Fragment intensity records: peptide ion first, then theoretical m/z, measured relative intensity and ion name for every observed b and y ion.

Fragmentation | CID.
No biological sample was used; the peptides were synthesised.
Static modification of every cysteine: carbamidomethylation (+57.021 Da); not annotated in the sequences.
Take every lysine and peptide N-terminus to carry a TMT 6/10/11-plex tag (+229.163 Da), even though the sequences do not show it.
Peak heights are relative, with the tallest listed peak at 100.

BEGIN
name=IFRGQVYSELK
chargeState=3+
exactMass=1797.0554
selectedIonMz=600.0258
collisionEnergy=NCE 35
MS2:
188.642 Th / 2 y(1)(2+)
309.705 Th / 2 y(3)(2+)
323.716 Th / 14 b(3)(2+)
343.254 Th / 19 b(1)
352.226 Th / 10 b(4)(2+)
353.221 Th / 1 y(4)(2+)
376.276 Th / 55 y(1)
416.256 Th / 12 b(5)(2+)
434.753 Th / 3 y(5)(2+)
465.790 Th / 13 b(6)(2+)
489.360 Th / 90 y(2)
490.323 Th / 35 b(2)
547.321 Th / 39 b(7)(2+)
548.316 Th / 11 y(7)(2+)
576.827 Th / 13 y(8)(2+)
618.402 Th / 32 y(3)
646.424 Th / 14 b(3)
655.359 Th / 100 b(9)(2+)
703.445 Th / 9 b(4)
705.434 Th / 83 y(4)
711.901 Th / 32 b(10)(2+)
728.411 Th / 37 y(10)(2+)
831.504 Th / 6 b(5)
868.498 Th / 45 y(5)
930.572 Th / 11 b(6)
967.566 Th / 9 y(6)
1093.636 Th / 5 b(7)
1095.625 Th / 3 y(7)
1152.646 Th / 10 y(8)
1180.668 Th / 2 b(8)
1309.710 Th / 8 b(9)
1422.794 Th / 4 b(10)
END

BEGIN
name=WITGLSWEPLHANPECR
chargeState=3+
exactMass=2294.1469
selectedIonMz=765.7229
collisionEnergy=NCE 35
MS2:
335.150 Th / 19 y(2)
416.250 Th / 12 b(1)
442.196 Th / 44 y(7)(2+)
464.192 Th / 3 y(3)
498.738 Th / 9 y(8)(2+)
529.334 Th / 18 b(2)
561.245 Th / 53 y(4)
611.785 Th / 24 y(10)(2+)
630.381 Th / 19 b(3)
675.288 Th / 67 y(5)
687.403 Th / 25 b(4)
704.825 Th / 15 y(11)(2+)
746.325 Th / 100 y(6)
748.341 Th / 34 y(12)(2+)
775.422 Th / 24 b(11)(2+)
800.487 Th / 41 b(5)
804.883 Th / 9 y(13)(2+)
810.940 Th / 30 b(12)(2+)
833.394 Th / 7 y(14)(2+)
867.962 Th / 59 b(13)(2+)
883.384 Th / 48 y(7)
887.519 Th / 45 b(6)
916.488 Th / 5 b(14)(2+)
940.460 Th / 11 y(16)(2+)
981.010 Th / 40 b(15)(2+)
996.468 Th / 11 y(8)
1061.025 Th / 15 b(16)(2+)
1073.598 Th / 19 b(7)
1093.521 Th / 73 y(9)
1202.641 Th / 80 b(8)
1222.563 Th / 8 y(10)
1412.778 Th / 23 b(10)
END

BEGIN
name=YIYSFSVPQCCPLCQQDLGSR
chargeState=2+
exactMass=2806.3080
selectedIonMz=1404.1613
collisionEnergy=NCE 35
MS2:
393.234 Th / 1 b(1)
432.257 Th / 6 y(4)
506.318 Th / 10 b(2)
547.283 Th / 1 y(5)
669.381 Th / 14 b(3)
756.413 Th / 17 b(4)
803.401 Th / 3 y(7)
859.874 Th / 3 y(14)(2+)
903.481 Th / 19 b(5)
963.431 Th / 7 y(8)
990.513 Th / 39 b(6)
1076.515 Th / 1 y(9)
1089.582 Th / 30 b(7)
1173.568 Th / 16 y(10)
1186.635 Th / 1 b(8)
1208.048 Th / 3 y(20)(2+)
1314.693 Th / 4 b(9)
1333.599 Th / 6 y(11)
1493.629 Th / 3 y(12)
1621.688 Th / 3 y(13)
1634.754 Th / 1 b(11)
1718.741 Th / 100 y(14)
1817.809 Th / 6 y(15)
1844.891 Th / 1 b(13)
1904.841 Th / 9 y(16)
END

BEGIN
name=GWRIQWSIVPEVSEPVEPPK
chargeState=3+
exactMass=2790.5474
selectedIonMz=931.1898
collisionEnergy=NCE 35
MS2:
285.694 Th / 2 y(3)(2+)
376.276 Th / 26 y(1)
448.276 Th / 6 y(6)(2+)
473.328 Th / 10 y(2)
528.801 Th / 1 b(6)(2+)
570.381 Th / 69 y(3)
572.317 Th / 14 b(7)(2+)
605.848 Th / 2 y(9)(2+)
628.859 Th / 17 b(8)(2+)
629.372 Th / 11 b(3)
670.369 Th / 1 y(10)(2+)
678.393 Th / 35 b(9)(2+)
699.424 Th / 9 y(4)
718.895 Th / 12 y(11)(2+)
726.919 Th / 3 b(10)(2+)
742.456 Th / 2 b(4)
768.430 Th / 1 y(12)(2+)
791.441 Th / 31 b(11)(2+)
798.492 Th / 6 y(5)
824.972 Th / 2 y(13)(2+)
840.975 Th / 34 b(12)(2+)
868.488 Th / 3 y(14)(2+)
870.515 Th / 5 b(5)
884.491 Th / 19 b(13)(2+)
895.545 Th / 69 y(6)
949.012 Th / 65 b(14)(2+)
961.527 Th / 2 y(15)(2+)
997.539 Th / 10 b(15)(2+)
1024.588 Th / 4 y(7)
1025.557 Th / 3 y(16)(2+)
1047.073 Th / 22 b(16)(2+)
1056.594 Th / 3 b(6)
1111.620 Th / 100 y(8)
1143.626 Th / 3 b(7)
1160.120 Th / 5 b(18)(2+)
1208.647 Th / 2 b(19)(2+)
1210.688 Th / 3 y(9)
1256.710 Th / 10 b(8)
1339.731 Th / 2 y(10)
1355.779 Th / 43 b(9)
1436.783 Th / 13 y(11)
1535.852 Th / 1 y(12)
1581.874 Th / 2 b(11)
1680.942 Th / 2 b(12)
1897.017 Th / 8 b(14)
END

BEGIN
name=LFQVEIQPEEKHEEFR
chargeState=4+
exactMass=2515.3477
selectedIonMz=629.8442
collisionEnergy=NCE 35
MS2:
322.187 Th / 4 y(2)
343.254 Th / 2 b(1)
401.882 Th / 1 y(7)(3+)
451.230 Th / 2 y(3)
477.247 Th / 31 y(9)(3+)
490.323 Th / 5 b(2)
519.933 Th / 3 y(10)(3+)
537.798 Th / 2 y(6)(2+)
557.628 Th / 18 y(11)(3+)
580.273 Th / 2 y(4)
602.320 Th / 4 y(7)(2+)
618.381 Th / 22 b(3)
646.368 Th / 2 b(12)(3+)
666.841 Th / 2 y(8)(2+)
715.367 Th / 100 y(9)(2+)
717.450 Th / 20 b(4)
725.374 Th / 1 y(15)(3+)
732.396 Th / 14 b(14)(3+)
779.397 Th / 22 y(10)(2+)
781.419 Th / 2 b(15)(3+)
835.939 Th / 19 y(11)(2+)
846.492 Th / 45 b(5)
900.519 Th / 15 b(11)(2+)
949.994 Th / 4 y(13)(2+)
959.576 Th / 7 b(6)
1087.635 Th / 5 b(7)
END